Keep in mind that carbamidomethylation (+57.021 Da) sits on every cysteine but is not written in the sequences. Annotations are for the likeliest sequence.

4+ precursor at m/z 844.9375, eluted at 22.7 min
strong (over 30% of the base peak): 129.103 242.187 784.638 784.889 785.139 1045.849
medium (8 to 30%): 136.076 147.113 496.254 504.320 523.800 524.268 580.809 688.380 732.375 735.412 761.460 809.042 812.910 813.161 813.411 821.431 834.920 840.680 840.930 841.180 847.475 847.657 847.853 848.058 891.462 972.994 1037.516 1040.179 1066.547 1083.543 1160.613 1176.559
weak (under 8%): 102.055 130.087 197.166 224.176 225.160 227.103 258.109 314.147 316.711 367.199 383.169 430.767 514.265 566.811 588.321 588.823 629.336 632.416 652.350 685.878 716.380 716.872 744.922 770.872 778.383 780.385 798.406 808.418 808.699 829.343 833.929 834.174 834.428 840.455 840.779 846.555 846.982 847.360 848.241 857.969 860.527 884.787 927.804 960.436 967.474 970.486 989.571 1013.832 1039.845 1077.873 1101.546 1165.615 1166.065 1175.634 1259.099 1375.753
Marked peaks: imm(E) 102.055 | y1-18 129.103 | y1-17 130.087 | imm(Y) 136.076 | y1 147.113 | b2-18 224.176 | b2-17 225.160 | b2 242.187 | y5^2 316.711 | y7^2 430.767 | y4 504.320 | y9^2 523.800 | y10^2 588.321 | y10^2 13C 588.823 | y5 632.416 | y11^2 652.350 | y12^2 716.872 | y6 761.460 | y26^4 784.638 | y26^4 13C 784.889 | y26^4 13C2 785.139 | y13^2 798.406 | y20^3 808.418 | y27^4 812.910 | y27^4 13C 813.161 | y27^4 13C2 813.411 | b14^2 834.920 | precursor-17^4 840.680 | precursor-17^4 13C 840.930 | precursor-17^4 13C2 841.180 | y7 860.527 | b15^2 891.462 | y24^3 970.486 | b16^2 972.994 | y8 989.571 | b17^2 1037.516 | b26^3 1039.845 | b26^3 13C 1040.179 | y26^3 1045.849 | y27^3 1083.543 | b18^2 1101.546 | b19^2 1166.065 | y10 1175.634 | b21^2 1259.099
Proposed peptides:
1. KLPEEEVESSRTPWLYEQEGEVEKPFIK	0.99
PTMs: none | Chemical formula: C153H234N36O50 | Calculated monoisotopic mass: 3375.6875 Da | Error: +9.9 ppm | Intensity explained: 68% | Bond coverage: 17 of 27 | Protein match: Pericentriolar material 1 protein (PCM1, Q15154) | Protein's organism: Homo sapiens | Measured neutral mass: 3375.721 Da | Order not fixed by the main ion series: P3-E4, E5-E8, S9-W14, P25-F26

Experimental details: Sample: Homo sapiens. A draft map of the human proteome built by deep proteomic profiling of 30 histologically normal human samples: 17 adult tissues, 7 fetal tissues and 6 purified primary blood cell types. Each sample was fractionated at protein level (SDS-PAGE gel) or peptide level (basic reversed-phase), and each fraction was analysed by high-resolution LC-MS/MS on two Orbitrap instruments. Conditions of this sample: clinical group: histologically normal; time: fetal; material: ovary; extract: basic reversed-phase peptide fractionation; method: basic reversed-phase fractionation, LTQ Orbitrap Velos; fraction: 05. Enzyme used for proteolysis: trypsin. Peptides were fragmented with HCD.